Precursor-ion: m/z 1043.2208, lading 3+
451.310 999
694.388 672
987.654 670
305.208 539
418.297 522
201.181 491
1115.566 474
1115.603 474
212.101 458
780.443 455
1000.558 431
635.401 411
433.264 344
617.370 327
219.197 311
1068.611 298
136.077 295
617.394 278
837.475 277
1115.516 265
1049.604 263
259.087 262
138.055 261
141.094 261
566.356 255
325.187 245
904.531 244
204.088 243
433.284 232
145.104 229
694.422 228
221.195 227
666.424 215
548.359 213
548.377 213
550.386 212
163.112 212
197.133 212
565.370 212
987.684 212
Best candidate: [iTRAQ8plex]-QALYGYDPVLTEEDLEPNIIVK[iTRAQ8plex] 90%
Modifications: an iTRAQ 8-plex tag on the N-terminus and an iTRAQ 8-plex tag on K22
Precursor mass error: -17.4 ppm
Matched intensity: 38%
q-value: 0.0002
Neutral mass: 3126.641 Da
Labelled peaks:
- 136.077: imm. Y
- 305.208: intact tag
- 325.187: int PNI
- 433.264: b1
- 451.310: y1
- 550.386: y2
- 617.394: b3
- 780.443: b4
- 837.475: b5
- 987.654: y6
- 1000.558: b6
- 1115.566: b7

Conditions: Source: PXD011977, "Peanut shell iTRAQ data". The sample comes from Arachis hypogaea. Recorded for this sample: run type: fraction series; material: shell; extract: high-pH reversed-phase peptide fraction; itraq channels: mixed treatment conditions. Protease: trypsin. What were the spectra measured on? TripleTOF 5600.